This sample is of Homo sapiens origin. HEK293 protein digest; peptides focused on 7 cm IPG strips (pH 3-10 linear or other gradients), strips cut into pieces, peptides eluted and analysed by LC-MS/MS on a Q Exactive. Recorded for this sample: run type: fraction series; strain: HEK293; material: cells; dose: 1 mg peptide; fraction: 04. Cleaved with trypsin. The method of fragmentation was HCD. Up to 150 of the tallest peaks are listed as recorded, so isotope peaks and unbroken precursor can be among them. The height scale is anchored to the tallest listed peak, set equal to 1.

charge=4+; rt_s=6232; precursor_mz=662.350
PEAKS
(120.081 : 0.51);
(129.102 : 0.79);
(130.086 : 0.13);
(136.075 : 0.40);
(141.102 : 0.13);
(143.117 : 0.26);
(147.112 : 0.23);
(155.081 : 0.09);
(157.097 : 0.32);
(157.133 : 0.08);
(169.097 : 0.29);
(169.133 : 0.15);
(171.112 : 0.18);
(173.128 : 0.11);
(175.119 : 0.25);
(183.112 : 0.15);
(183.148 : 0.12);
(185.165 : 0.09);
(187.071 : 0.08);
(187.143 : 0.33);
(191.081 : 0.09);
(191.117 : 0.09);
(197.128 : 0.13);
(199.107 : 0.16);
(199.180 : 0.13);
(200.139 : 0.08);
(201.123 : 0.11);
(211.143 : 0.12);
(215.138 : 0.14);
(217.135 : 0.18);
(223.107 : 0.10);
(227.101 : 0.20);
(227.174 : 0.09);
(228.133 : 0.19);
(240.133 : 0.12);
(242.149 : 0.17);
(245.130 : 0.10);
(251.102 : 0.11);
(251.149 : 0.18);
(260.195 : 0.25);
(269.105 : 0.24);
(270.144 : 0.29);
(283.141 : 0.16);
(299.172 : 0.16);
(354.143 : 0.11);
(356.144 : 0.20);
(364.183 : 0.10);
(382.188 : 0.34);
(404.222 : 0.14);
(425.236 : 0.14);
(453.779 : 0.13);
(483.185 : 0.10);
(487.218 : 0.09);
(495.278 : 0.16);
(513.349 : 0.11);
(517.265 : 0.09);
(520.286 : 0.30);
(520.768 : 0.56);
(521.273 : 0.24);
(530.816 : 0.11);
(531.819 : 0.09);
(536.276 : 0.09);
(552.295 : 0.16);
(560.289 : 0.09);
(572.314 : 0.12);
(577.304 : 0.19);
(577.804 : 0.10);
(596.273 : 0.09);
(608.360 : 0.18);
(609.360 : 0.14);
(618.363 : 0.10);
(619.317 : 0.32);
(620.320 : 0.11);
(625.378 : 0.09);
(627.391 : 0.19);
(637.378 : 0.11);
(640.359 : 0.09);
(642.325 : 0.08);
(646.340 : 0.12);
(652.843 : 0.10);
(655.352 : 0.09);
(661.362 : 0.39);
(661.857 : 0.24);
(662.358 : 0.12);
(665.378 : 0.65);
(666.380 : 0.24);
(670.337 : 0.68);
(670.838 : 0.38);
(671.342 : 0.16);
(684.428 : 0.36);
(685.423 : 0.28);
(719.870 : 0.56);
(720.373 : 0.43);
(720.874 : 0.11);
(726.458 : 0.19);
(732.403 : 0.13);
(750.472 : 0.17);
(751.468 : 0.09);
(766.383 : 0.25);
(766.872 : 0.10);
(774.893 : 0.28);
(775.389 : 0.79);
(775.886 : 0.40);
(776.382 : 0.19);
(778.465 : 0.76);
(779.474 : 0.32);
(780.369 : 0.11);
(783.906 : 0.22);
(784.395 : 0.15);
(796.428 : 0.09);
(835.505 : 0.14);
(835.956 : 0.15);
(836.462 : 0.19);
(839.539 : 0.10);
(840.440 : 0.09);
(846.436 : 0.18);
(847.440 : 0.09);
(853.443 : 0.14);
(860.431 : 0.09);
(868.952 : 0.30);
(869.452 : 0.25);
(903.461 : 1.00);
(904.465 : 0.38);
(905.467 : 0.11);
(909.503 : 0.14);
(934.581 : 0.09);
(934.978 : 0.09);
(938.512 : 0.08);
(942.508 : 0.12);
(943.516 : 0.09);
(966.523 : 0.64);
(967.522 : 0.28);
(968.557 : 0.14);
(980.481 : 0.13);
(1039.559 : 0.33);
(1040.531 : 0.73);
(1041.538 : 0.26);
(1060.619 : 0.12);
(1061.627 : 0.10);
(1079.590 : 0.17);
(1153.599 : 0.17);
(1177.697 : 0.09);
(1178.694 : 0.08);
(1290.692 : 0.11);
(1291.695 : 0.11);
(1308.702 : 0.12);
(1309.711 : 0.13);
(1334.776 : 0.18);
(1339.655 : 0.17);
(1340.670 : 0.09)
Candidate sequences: {"MHILLGLMGLQ[+0.9840]VGELHGNLSQTQR": "55%", "MHILLGLMGLQVGELHGNLSQTQR selected as M+1": "45%"}
The 1 Da shift has two readings: isotope or deamidation.
Taxon: Homo sapiens
What each peak is for the first candidate: internal-VG-CO = 129.102 | internal-LG-CO = 143.117 | internal-VG = 157.097 | internal-LG = 171.112 | internal-LS-CO = 173.128 | y1 = 175.119 | internal-LS-H2O = 183.112 | internal-GE = 187.071 | internal-IL-CO = 199.180 | internal-NL-CO = 200.139 | internal-LS = 201.123 | internal-LM-CO = 217.135 | internal-IL = 227.174 | internal-NL = 228.133 | internal-LM = 245.130 | internal-HI = 251.149 | b2 = 269.105 | b3-H2O = 364.183 | b3 = 382.188 | y3 = 404.222 | b4 = 495.278 | y9²⁺ = 520.768 | y9²⁺ isotope = 521.273 | y10²⁺ = 577.304 | y10²⁺ isotope = 577.804 | b5 = 608.360 | b5 isotope = 609.360 | y5 = 619.317 | y5 isotope = 620.320 | b6 = 665.378 | b6 isotope = 666.380 | y12²⁺ = 670.337 | y12²⁺ isotope = 670.838 | y12²⁺ 2nd isotope = 671.342 | y13²⁺ = 719.870 | y13²⁺ isotope = 720.373 | y13²⁺ 2nd isotope = 720.874 | y6 = 732.403 | a7 = 750.472 | y14-H2O²⁺ = 775.389 | y14-H2O²⁺ isotope = 775.886 | y14-H2O²⁺ 2nd isotope = 776.382 | b7 = 778.465 | b7 isotope = 779.474 | y14²⁺ = 784.395 | y7 = 846.436 | y7 isotope = 847.440 | y16-H2O²⁺ = 860.431 | y8 = 903.461 | y8 isotope = 904.465 | y8 2nd isotope = 905.467 | b8 = 909.503 | y17²⁺ = 934.978 | b9 = 966.523 | b9 isotope = 967.522 | y9 = 1040.531 | y9 isotope = 1041.538 | b10 = 1079.590 | y10 = 1153.599 | b12-NH3 = 1290.692 | b12-NH3 isotope = 1291.695 | y12 = 1339.655 | y12 isotope = 1340.670